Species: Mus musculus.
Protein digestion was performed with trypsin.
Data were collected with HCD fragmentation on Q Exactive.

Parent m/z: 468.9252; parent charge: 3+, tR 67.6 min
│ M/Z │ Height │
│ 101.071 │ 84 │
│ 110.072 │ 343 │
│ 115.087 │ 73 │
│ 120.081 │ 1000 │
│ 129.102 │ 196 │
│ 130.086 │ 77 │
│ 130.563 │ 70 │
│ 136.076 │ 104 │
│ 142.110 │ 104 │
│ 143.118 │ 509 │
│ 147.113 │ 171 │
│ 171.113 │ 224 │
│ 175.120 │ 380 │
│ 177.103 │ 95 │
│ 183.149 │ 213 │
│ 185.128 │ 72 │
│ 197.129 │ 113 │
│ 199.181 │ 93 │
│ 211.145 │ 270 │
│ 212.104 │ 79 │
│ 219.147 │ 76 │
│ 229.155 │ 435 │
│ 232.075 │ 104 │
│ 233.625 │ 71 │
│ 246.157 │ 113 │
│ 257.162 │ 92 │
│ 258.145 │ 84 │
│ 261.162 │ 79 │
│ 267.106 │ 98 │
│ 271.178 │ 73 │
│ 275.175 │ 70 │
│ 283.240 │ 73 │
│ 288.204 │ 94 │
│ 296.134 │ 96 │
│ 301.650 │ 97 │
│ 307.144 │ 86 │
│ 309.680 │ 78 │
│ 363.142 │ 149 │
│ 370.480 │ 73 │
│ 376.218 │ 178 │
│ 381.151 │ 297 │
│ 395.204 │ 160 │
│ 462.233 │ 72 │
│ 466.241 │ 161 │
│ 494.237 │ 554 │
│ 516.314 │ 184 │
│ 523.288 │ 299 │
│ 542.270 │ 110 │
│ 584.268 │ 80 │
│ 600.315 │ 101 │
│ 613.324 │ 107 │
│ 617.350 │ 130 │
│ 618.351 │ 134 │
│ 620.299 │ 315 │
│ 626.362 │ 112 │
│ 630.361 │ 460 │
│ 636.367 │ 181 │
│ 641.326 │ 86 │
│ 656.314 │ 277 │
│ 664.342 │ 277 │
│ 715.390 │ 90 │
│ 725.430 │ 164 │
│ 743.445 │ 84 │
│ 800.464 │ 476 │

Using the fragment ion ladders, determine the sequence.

The precursor's neutral mass is 1403.754 Da, given m/z 468.9252 and charge 3+.

With water plus a proton (19.018) as the starting point, the y ladder from the C-terminus reads:
y1 147.113: +128.095 = K
y2 275.175: +128.062 = Q
y3 376.218: +101.043 = T
y4 523.288: +147.070 = F
y5 636.367: +113.079 = L/I
Mass difference, last y ion to MH+: 768.39 = an unassigned stretch

b ions: N-terminus first, starting mass one proton (1.007):
b? 296.134: +295.127 = an unassigned stretch
b? 395.204: +99.070 = V
b? 542.270: +147.066 = F
b? 656.314: +114.044 = N

b 656.314 plus y 636.367 differs from the neutral mass plus two protons by 113.09 = L/I

Sequence with mass gaps: {295.127}VFNLLFTQK. I and L are not distinguished.

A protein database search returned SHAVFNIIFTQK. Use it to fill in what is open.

295.127 = SHA (calculated 295.128)
Its calculated mass is 1403.756 Da, and the precursor gives 1403.754.

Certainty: near certain
What each peak is:
  147.113 y1+
  275.175 y2+
  376.218 y3+
  523.288 y4+
  636.367 y5+
  296.134 b3+
  395.204 b4+
  542.270 b5+
  656.314 b6+
  129.102 y1-H2O+
  130.086 y1-NH3+
  257.162 y2-H2O+
  258.145 y2-NH3+
  309.680 y5-H2O++
  101.071 immonium Q
  110.072 immonium H
  120.081 immonium F